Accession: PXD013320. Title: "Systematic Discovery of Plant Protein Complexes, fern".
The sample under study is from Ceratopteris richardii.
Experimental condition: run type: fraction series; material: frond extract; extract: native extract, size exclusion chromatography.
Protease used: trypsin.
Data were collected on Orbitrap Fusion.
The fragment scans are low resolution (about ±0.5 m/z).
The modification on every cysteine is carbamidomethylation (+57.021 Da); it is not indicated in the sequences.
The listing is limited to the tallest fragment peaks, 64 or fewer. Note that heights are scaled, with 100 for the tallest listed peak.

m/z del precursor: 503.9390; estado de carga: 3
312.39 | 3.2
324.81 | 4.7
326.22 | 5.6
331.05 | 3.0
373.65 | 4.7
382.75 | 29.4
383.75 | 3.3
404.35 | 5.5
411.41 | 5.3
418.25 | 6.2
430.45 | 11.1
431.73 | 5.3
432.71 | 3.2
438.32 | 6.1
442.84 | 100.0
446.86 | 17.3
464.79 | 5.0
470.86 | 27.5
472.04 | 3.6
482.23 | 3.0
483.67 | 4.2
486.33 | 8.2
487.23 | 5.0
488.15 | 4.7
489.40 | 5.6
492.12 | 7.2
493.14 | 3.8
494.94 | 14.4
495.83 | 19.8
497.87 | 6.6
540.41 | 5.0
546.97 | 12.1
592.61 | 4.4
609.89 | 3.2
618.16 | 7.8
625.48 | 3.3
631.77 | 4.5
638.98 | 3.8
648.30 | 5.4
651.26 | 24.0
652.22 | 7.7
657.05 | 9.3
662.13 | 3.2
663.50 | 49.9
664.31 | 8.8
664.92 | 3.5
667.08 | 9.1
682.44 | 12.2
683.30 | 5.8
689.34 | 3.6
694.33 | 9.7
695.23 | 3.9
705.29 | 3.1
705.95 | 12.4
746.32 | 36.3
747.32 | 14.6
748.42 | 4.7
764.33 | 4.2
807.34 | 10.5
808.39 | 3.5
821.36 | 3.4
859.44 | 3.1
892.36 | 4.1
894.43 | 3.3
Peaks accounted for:
  418.25 y4
  746.32 y8
  859.44 y9 +I
  430.45 y9++
  651.26 b6
  764.33 b7 +I
  382.75 b7++
  821.36 b8 +G
  892.36 b9 +A
  446.86 b9++
  546.97 b11++ +LS
  682.44 b14++ +SAL
  470.86 y10-H2O++
  652.22 b6 M+1
  747.32 y8 M+1
Call: NHADNVIGALSSALK (0.99)
Mods: none
Precursor mass error: +0.3 ppm
Matched intensity: 33%
Bond coverage: 6 of 14
Protein: Sucrose-phosphatase (KP509_13G044300, A0A8T2TF24)
Location: 136-150
Species: Ceratopteris richardii
Measured neutral mass: 1508.795 Da
Order taken from the database: N1-V6, L10-S11, S12-L14